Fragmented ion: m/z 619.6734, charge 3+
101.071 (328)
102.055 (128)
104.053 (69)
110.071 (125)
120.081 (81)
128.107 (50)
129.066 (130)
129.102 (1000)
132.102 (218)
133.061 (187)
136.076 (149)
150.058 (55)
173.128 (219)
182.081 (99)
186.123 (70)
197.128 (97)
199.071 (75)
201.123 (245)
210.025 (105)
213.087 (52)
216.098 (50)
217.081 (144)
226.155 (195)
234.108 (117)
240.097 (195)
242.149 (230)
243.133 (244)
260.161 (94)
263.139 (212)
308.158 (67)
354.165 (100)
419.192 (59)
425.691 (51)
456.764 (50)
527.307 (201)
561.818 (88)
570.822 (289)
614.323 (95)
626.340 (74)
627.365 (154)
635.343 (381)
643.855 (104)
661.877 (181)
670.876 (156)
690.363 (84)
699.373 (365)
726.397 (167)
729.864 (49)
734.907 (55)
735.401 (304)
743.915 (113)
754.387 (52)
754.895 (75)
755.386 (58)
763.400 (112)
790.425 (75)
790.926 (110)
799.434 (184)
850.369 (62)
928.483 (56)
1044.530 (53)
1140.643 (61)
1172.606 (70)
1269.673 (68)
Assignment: VTPKTTGARVELSEQQL (99%)
Calculated monoisotopic mass: 1856.0003 Da
Precursor error: -1.1 ppm
Share of listed intensity explained: 42%
Bond coverage: 8 of 16
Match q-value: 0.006
Protein: 2',3'-cyclic-nucleotide 3'-phosphodiesterase (CNP, P09543)
Fragment annotation:
mz,ion
699.37,y6-H2O
101.07,Imm-Q
735.40,b14²⁺
570.82,b11²⁺
201.12,b2
243.13,y2-NH3
242.15,y2-H2O
173.13,a2
132.10,y1
799.43,b15²⁺
661.88,b13-H2O²⁺
726.40,b14-H2O²⁺
670.88,b13²⁺
627.37,b12²⁺
102.06,Imm-E
790.93,b15-NH3²⁺
260.16,y2
561.82,b11-H2O²⁺
790.43,b15-H2O²⁺
1140.64,b11
456.76,b9²⁺

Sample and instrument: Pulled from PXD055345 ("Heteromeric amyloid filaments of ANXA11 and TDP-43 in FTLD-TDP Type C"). Taxonomy: Homo sapiens. Experimental condition: material: prefrontal cortex, sarkosyl-insoluble filament extract; clinical group: FTLD-TDP type C; extract: sarkosyl-insoluble, chymotrypsin digest; fraction: 3. The protease used was chymotrypsin. Instrument: Q Exactive Plus (fragmentation by HCD).